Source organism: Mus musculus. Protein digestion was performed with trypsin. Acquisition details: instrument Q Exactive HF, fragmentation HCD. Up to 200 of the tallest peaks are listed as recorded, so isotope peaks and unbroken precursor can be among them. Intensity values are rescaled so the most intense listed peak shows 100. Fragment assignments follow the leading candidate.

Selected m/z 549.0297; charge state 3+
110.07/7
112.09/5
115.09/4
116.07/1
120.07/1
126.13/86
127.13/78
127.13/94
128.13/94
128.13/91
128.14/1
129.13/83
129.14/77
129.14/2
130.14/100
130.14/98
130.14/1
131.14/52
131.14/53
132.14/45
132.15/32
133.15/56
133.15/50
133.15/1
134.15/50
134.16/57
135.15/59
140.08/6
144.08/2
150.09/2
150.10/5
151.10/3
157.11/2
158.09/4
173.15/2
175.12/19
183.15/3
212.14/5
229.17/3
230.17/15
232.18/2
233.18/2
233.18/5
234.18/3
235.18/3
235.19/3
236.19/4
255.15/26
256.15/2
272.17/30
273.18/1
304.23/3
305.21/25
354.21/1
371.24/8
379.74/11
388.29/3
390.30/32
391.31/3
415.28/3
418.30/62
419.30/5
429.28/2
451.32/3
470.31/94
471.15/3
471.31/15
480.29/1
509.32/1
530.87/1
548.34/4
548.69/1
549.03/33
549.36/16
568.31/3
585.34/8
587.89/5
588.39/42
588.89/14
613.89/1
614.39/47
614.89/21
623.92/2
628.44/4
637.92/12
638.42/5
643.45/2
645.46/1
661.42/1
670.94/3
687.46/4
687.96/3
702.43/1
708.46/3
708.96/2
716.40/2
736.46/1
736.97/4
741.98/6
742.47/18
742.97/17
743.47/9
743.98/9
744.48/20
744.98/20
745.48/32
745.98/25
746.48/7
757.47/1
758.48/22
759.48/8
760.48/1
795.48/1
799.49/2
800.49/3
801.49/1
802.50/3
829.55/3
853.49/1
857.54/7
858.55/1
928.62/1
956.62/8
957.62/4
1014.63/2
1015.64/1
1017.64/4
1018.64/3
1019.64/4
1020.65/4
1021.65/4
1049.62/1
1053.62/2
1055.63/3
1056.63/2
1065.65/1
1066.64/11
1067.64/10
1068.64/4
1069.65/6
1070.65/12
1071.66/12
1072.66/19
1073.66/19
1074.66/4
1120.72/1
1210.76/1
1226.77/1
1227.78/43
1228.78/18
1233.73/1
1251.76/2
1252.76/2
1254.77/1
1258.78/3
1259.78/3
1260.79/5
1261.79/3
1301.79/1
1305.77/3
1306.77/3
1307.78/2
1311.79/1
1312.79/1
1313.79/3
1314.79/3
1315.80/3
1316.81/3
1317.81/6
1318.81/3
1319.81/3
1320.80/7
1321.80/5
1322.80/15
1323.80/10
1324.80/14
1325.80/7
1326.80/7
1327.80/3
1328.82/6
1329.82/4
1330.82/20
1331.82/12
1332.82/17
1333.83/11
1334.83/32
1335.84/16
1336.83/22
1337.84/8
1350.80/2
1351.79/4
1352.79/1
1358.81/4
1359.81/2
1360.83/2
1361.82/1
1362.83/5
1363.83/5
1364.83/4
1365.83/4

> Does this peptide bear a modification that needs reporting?
Yes, it carries a TMTpro tag on the N-terminus and a TMTpro tag on K4.

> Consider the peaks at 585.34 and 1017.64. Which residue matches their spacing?
They sit 432.30 apart, and that matches lysine (K) with a TMTpro tag (residue mass 432.30).

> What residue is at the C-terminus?
R, arginine.

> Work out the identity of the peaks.
175.12,y1 +R
272.17,y2 +P
371.24,y3 +V
470.31,y4 +V
585.34,y5 +D
1017.64,y6 +K(+304.21)
509.32,y6^2+
1227.78,y8 +PL
614.39,y8^2+
418.30,b1 +(+304.21)-I
628.44,b3 +PL
530.87,b4^2+ +K(+304.21)
588.39,b5^2+ +D
637.92,b6^2+ +V
687.46,b7^2+ +V
157.11,y1-18
158.09,y1-17
255.15,y2-17
354.21,y3-17
568.31,y5-17
1210.76,y8-17
390.30,a1
549.03,prec^3+
548.34,int. K(+304.21)D
643.45,int. PLK(+304.21)
661.42,int. LK(+304.21)D
746.48,int. K(+304.21)DVV
758.48,int. PLK(+304.21)D
857.54,int. PLK(+304.21)DV
956.62,int. PLK(+304.21)DVV
112.09,Imm-R-17
305.21,tag ion
126.13,reporter ion
127.13,reporter ion
127.13,reporter ion
128.13,reporter ion
128.13,reporter ion
128.14,reporter ion
129.13,reporter ion
129.14,reporter ion
129.14,reporter ion
130.14,reporter ion
130.14,reporter ion
130.14,reporter ion
131.14,reporter ion
131.14,reporter ion
132.14,reporter ion
132.15,reporter ion
133.15,reporter ion
133.15,reporter ion
133.15,reporter ion
134.15,reporter ion
134.16,reporter ion
135.15,reporter ion
256.15,y2-17 M+1
273.18,y2 M+1
391.31,a1 M+1
419.30,b1 M+1
471.31,y4 M+1
549.36,prec^3+ M+1
588.89,b5^2+ M+1
614.89,y8^2+ M+1
638.42,b6^2+ M+1
687.96,b7^2+ M+1
759.48,int. PLK(+304.21)D M+1
760.48,int. PLK(+304.21)D M+2
858.55,int. PLK(+304.21)DV M+1
957.62,int. PLK(+304.21)DVV M+1
1018.64,y6 M+1
1019.64,y6 M+2
1020.65,y6 M+3
1228.78,y8 M+1

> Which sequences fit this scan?
#1 (+304.21)-IPLK(+304.21)DVVPR - 99%